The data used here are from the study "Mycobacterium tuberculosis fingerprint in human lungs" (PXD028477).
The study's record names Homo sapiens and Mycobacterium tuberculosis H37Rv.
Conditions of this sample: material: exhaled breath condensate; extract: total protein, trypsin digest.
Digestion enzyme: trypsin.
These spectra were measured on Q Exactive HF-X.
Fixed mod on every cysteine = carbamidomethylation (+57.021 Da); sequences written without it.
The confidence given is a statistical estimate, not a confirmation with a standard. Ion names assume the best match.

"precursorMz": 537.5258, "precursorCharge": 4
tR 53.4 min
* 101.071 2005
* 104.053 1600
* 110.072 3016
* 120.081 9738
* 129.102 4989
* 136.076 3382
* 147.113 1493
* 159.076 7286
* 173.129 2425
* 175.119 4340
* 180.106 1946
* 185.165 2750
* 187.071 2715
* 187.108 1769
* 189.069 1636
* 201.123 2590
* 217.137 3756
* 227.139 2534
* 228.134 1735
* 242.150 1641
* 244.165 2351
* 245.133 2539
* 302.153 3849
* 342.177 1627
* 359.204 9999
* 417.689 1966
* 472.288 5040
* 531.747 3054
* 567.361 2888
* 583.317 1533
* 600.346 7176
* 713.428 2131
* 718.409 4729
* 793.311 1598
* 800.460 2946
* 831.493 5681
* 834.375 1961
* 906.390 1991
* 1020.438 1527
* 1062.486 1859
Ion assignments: 175.119 y(1), 359.204 y(3), 180.106 y(3)++, 472.288 y(4), 600.346 y(5), 713.428 y(6), 800.460 y(7), 187.071 b(2), 793.311 b(7), 906.390 b(8), 1020.438 b(9), 342.177 y(3)-NH3, 228.134 y(4)-NH3++, 583.317 y(5)-NH3, 159.076 a(2), 173.129 internal-SL-CO, 187.108 internal-VS, 201.123 internal-SL, 242.150 internal-LQ, 101.071 immonium Q, 110.072 immonium H
Top hit: DAPDHQELNLDVSLQLPSR
Probability correct: 99%
Modifications: none | Monoisotopic mass: 2146.0655 Da | Explained intensity: 52% | Cleavages seen: 10 of 18 | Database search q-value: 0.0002 | Protein: Complement C3 (C3, P01024) | Order not fixed by the main ion series: D1-A2, P3-E7, L10-V12, P17-S18